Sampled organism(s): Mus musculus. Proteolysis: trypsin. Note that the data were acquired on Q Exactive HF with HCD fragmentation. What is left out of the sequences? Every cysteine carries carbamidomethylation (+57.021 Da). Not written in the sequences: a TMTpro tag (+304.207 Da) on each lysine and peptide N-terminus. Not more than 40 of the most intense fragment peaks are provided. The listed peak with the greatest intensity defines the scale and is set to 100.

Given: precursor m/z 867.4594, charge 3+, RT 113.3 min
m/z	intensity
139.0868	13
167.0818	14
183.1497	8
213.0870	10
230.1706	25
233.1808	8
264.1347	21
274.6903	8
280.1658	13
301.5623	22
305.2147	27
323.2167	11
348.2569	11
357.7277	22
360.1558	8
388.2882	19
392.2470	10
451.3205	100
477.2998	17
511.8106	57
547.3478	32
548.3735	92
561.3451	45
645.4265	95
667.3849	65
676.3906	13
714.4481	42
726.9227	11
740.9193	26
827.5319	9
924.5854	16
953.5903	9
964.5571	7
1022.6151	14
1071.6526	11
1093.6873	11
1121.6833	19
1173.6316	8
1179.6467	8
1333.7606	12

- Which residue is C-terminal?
  Lysine, symbol K.

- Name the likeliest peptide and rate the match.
  1. SKES(ph)VPDFPLS(ph)PPK	high

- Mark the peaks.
  213.0870 internal PD | 274.6903 y2++ | 305.2147 whole tag | 323.2167 y3++ | 357.7277 y4-H3PO4++ | 360.1558 internal PDF | 392.2470 b1 | 451.3205 y1 | 477.2998 b3++ | 511.8106 b4-H3PO4++ | 548.3735 y2 | 561.3451 b5-H3PO4++ | 645.4265 y3 | 667.3849 b7-H3PO4++ | 714.4481 y4-H3PO4 | 740.9193 b8-H3PO4++ | 827.5319 y5-H3PO4 | 924.5854 y6-H3PO4 | 953.5903 b3 | 1022.6151 b4-H3PO4 | 1071.6526 y7-H3PO4 | 1121.6833 b5-H3PO4 | 1333.7606 b7-H3PO4

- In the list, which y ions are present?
  y1, y2 and y3.

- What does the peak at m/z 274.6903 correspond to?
  Identity of m/z 274.6903: y2++ - the last 2 residues (PK), charge 2+.